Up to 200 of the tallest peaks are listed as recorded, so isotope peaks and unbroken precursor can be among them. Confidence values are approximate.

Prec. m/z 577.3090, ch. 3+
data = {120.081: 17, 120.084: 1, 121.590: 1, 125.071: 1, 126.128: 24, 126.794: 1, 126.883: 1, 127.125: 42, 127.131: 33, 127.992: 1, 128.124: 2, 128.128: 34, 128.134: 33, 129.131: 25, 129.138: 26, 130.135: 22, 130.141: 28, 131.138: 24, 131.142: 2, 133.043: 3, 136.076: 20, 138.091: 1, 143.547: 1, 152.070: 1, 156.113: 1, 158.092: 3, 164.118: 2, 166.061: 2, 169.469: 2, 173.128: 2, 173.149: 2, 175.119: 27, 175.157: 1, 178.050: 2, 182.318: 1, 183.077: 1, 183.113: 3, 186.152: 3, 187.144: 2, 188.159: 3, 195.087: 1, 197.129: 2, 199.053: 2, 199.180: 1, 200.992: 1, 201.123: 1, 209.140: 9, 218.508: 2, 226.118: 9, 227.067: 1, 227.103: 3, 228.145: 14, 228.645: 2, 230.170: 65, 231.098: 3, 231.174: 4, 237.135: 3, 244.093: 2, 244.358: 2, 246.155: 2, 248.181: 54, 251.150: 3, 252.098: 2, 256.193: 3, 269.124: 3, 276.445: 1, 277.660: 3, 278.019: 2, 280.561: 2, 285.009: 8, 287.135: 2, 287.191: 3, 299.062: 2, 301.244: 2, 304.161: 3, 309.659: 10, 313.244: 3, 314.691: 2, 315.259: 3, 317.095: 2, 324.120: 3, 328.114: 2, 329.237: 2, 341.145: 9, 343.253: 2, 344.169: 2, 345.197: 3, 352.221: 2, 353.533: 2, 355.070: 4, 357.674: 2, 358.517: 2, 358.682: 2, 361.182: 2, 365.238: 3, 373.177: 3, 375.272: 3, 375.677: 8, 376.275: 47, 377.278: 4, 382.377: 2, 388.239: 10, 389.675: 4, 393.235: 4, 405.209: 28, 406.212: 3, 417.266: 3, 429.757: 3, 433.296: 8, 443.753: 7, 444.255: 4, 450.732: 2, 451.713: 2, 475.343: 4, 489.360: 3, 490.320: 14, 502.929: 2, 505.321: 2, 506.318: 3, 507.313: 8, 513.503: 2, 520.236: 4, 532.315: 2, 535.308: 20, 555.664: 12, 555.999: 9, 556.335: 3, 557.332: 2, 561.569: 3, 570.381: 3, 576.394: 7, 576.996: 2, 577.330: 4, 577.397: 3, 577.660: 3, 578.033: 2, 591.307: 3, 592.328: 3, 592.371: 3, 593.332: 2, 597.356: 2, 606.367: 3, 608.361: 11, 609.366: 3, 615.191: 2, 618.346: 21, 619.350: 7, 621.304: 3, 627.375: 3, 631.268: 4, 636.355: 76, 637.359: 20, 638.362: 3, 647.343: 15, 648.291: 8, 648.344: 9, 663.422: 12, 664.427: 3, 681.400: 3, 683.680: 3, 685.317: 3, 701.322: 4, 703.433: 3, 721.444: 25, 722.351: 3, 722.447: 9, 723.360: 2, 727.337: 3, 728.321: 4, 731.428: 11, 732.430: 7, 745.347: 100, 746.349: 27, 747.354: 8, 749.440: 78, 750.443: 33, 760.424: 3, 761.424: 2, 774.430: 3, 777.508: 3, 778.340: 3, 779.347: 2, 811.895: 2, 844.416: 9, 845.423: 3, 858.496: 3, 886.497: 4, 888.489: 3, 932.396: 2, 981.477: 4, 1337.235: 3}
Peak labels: y1+ (175.119), y2+ (304.161), y3+ (405.209), y4+ (520.236), y5+ (648.291), y6+ (745.347), y6++ (373.177), y7+ (844.416), y8+ (981.477), b1+ (287.191), b2+ (388.239), b3+ (535.308), b4+ (636.355), b5+ (749.440), b6+ (886.497), b6++ (443.753), y1-NH3+ (158.092), y2-NH3+ (287.135), y5-NH3+ (631.268), y6-H2O+ (727.337), y6-NH3+ (728.321), b4-H2O+ (618.346), b5-H2O+ (731.428), a3+ (507.313), a4+ (608.361), a5+ (721.444), internal VP (197.129), internal HV-CO (209.140), internal PQ (226.118), internal TE (231.098), internal HV (237.135), internal QD (244.093), internal LH (251.150), internal PQD (341.145), Imm-F (120.081), intact tag (230.170), reporter (126.128), reporter (127.125), reporter (127.131), reporter (128.124), reporter (128.128), reporter (128.134), reporter (129.131), reporter (129.138), reporter (130.135), reporter (130.141), reporter (131.138), reporter (131.142), intact tag isotope (231.174), y3+ isotope (406.212), b6++ isotope (444.255), a4+ isotope (609.366), b4-H2O+ isotope (619.350), b4+ isotope (637.359), b4+ 2nd isotope (638.362), a5+ isotope (722.447), b5-H2O+ isotope (732.430), y6+ isotope (746.349), y6+ 2nd isotope (747.354), b5+ isotope (750.443), y7+ isotope (845.423)
Candidate sequences: {"(+229.16)-GTFTLHVPQDTER": "99%"}
Modified residues: a TMT 6/10/11-plex tag on the N-terminus | Elemental formula: C73[13C]4H121N20[15N]O24 | Error: +3.1 ppm | Intensity explained: 67% | Backbone bonds with an ion: 12 of 12 | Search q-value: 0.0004 | Protein: Cartilage intermediate layer protein 1 (CILP, O75339) | Taxon: Homo sapiens | Order taken from the database: none

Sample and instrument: Derived from Homo sapiens. The sample: material: lung tissue; clinical group: never-smoker lung adenocarcinoma without EGFR or ALK alteration; extract: tryptic peptides, high-pH reversed-phase fraction, global proteome; fraction: 18. Proteolysis was carried out with trypsin. Mass spectrometer Q Exactive, fragmentation HCD.